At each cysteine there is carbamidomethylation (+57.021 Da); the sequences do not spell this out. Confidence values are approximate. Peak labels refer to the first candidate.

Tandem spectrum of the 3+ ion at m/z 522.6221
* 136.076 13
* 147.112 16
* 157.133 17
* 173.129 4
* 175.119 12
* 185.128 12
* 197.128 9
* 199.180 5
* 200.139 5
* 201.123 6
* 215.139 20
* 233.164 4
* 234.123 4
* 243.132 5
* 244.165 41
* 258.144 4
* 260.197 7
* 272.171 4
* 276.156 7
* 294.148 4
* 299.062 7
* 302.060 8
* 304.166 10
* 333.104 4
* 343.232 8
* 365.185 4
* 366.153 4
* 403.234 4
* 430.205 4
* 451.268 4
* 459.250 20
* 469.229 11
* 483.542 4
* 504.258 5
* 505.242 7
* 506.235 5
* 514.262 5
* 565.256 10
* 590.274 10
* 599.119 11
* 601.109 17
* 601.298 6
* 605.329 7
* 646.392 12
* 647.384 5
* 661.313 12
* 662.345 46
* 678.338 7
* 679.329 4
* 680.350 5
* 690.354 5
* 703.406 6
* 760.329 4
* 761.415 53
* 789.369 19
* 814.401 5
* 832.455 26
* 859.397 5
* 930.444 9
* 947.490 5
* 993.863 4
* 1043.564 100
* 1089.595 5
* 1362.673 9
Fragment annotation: 147.112 y1 +K | 244.165 y2 +P | 343.232 y3 +V | 646.392 y6 +GFV | 1089.595 y10 | 243.132 b2 +EI | 679.329 b6 | 605.329 y11-NH3^2 | 590.274 b5-H2O | 661.313 b6-H2O | 789.369 b7-H2O | 215.139 a2 | 304.166 int GFV | 403.234 int GFVV | 565.256 int PHMAQ | 678.338 int PHMAQI
Best candidate: EIPHMAQIGFVVPK, very high
Modifications: none | Intensity explained: 27% | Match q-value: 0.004 | From protein: Peptidase S1 domain-containing protein (g.8742, A0A1B6G3E2) | Residues: 142-155 | Neutral mass: 1564.844 Da | Residues whose order the peaks leave open: E1-I2, P3-H4, M5-A6, Q7-I8, G9-V11

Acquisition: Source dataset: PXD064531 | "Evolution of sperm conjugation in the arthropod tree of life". Sample conditions: organism: Cuerna striata; material: spermatostyles (pooled from several males); extract: SDS-PAGE gel slice, in-gel tryptic digest; fraction: gel slice 2. The protein sample was treated with trypsin for digestion. Mass spectrometer: Orbitrap Fusion Lumos.